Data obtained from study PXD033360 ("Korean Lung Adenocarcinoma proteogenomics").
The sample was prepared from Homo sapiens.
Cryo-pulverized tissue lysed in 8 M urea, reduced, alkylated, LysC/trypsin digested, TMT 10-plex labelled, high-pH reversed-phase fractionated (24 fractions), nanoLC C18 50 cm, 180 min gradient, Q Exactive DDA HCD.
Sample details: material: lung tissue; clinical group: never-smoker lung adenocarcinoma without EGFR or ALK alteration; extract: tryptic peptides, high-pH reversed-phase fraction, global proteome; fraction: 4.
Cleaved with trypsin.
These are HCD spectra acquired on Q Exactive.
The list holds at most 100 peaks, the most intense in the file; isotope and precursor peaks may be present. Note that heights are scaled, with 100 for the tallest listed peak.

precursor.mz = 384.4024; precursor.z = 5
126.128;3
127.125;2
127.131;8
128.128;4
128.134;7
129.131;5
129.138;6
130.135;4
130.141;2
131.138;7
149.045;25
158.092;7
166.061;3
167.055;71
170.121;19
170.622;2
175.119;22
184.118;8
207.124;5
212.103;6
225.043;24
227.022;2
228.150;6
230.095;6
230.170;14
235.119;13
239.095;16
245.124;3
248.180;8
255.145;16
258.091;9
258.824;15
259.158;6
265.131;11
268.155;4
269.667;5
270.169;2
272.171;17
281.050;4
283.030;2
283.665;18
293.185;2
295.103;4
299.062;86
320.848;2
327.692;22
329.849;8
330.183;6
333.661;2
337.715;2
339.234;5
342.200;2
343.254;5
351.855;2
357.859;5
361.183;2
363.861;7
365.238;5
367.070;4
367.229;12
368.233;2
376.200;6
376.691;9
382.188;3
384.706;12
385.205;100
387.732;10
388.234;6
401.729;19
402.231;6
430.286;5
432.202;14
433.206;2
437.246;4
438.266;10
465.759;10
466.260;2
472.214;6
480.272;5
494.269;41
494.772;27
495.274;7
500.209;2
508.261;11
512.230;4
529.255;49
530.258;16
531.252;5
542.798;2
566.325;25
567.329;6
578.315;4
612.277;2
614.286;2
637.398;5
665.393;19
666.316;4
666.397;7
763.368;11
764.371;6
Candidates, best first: {"(tmt)-HAQVHAGGPAPHPC(cam)PR": "99%"}
Elemental formula: C80[13C]4H129N28[15N]O21S
Protein: Zinc finger protein 579 (ZNF579, Q8NAF0)
Organism: Homo sapiens
Measured neutral mass: 1916.976 Da
Order not fixed by the main ion series: none
Marked peaks: 126.128 reporter; 127.125 reporter; 127.131 reporter; 128.128 reporter; 128.134 reporter; 129.131 reporter; 129.138 reporter; 130.135 reporter; 130.141 reporter; 131.138 reporter; 158.092 y1-NH3; 175.119 y1; 184.118 b1++; 207.124 int. PH-CO; 212.103 int. GGP; 230.095 int. PC(cam)-CO; 230.170 cleaved tag; 235.119 int. PH; 255.145 y2-NH3; 258.091 int. PC(cam); 265.131 y4++; 268.155 b5+++; 272.171 y2; 283.665 b3++; 329.849 b8+++; 330.183 b8+++ M+1; 333.661 y5++; 339.234 a1; 367.229 b1; 368.233 b1 M+1; 382.188 y6++; 401.729 b5++; 402.231 b5++ M+1; 432.202 y3; 433.206 y3 M+1; 437.246 b6++; 438.266 b2; 465.759 b7++; 466.260 b7++ M+1; 494.269 b8++; 494.772 b8++ M+1; 495.274 b8++ M+2; 512.230 y4-NH3; 529.255 y4; 530.258 y4 M+1; 542.798 b9++; 566.325 b3; 567.329 b3 M+1; 578.315 b10++; 637.398 a4; 665.393 b4; 666.316 y5; 666.397 b4 M+1; 763.368 y6; 764.371 y6 M+1